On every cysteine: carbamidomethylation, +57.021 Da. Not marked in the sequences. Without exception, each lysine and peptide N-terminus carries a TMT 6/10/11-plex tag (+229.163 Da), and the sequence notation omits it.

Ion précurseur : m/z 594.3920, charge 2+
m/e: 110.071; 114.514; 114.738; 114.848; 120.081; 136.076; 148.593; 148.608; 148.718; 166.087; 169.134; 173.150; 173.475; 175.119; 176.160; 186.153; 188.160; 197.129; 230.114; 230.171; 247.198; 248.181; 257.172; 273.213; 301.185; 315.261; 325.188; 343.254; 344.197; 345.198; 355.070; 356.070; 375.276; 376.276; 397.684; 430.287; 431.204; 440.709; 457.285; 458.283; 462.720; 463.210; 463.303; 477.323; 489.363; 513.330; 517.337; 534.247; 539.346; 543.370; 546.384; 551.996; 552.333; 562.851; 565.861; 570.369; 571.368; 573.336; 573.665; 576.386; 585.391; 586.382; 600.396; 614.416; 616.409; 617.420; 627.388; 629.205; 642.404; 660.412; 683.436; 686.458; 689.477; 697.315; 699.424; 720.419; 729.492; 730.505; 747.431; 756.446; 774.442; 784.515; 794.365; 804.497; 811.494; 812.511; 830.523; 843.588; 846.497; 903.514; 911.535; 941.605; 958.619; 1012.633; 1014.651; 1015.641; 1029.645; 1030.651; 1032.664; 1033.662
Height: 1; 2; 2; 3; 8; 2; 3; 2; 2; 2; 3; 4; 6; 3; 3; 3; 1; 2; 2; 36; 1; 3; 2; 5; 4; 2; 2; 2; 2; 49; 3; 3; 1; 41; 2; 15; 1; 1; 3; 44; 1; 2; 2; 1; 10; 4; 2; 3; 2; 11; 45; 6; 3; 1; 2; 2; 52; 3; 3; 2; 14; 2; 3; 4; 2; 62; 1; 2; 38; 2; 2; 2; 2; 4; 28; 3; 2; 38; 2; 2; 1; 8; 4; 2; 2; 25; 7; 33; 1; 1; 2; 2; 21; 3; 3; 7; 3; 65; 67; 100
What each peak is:
ion	m/z
y1 +K	376.276
y2 +I	489.363
y3 +G	546.384
y4 +A	617.420
y5 +L	730.505
y6 +L	843.588
b1 +D	345.198
b2 +L	458.283
b3 +L	571.368
b4 +A	642.404
b5 +G	699.424
b6 +I	812.511
y4-NH3	600.396
a2	430.287
a3	543.370
a6	784.515
parent-H2O++	585.391
intact tag	230.171
Candidate: DLLAGIK
P(correct): 50%
Runners-up: DIIAGIK (prob. 50%)
Neutral mass: 1186.769 Da

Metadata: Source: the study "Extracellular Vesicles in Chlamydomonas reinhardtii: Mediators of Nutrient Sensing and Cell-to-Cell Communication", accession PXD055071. The sample analysed here came from Chlamydomonas reinhardtii. Cells grown in TAP or nitrogen-free TAP under continuous light at 25 °C; extracellular vesicles isolated from culture medium and proteins analysed by LC-MS/MS on an Orbitrap Fusion. Protein cleavage by trypsin. Fragmentation: HCD; instrument: Orbitrap Fusion.